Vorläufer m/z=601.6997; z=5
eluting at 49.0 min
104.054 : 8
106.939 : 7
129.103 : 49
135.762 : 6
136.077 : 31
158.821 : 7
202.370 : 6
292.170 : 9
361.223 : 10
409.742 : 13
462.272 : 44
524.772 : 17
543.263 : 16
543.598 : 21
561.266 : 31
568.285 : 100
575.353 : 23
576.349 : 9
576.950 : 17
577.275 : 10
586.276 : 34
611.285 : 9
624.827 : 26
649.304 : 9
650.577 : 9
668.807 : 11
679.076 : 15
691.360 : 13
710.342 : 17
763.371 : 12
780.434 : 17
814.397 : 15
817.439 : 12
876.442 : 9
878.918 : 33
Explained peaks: Imm-M 104.054 | Imm-Y 136.077 | b2+ 292.170 | y3+ 361.223 | y7++ 409.742 | y4+ 462.272 | y9++ 524.772 | y10++ 568.285 | y5+ 575.353 | y16+++ 611.285 | y11++ 624.827 | y19+++ 710.342 | b6+ 763.371 | b14++ 814.397 | b7+ 876.442 | b15++ 878.918
Proposed peptides:
1. YKDLQDIIAILGMDELSDDDKLTVSR with a calcium ion in place of two protons (+37.947 Da) (unlocalised): 0.40
2. other: 0.60

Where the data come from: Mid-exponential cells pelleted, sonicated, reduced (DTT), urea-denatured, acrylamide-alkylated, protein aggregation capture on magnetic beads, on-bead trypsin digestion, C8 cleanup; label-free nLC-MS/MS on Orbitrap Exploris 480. The sample: material: cells; genotype: wild type; treatment: electron donor: methanol; dose: 20 mM; medium: sulfate basal medium with cobalt and vitamin B12; time: mid-exponential phase. Protein cleavage by trypsin. Measured on Orbitrap Exploris 480 (HCD).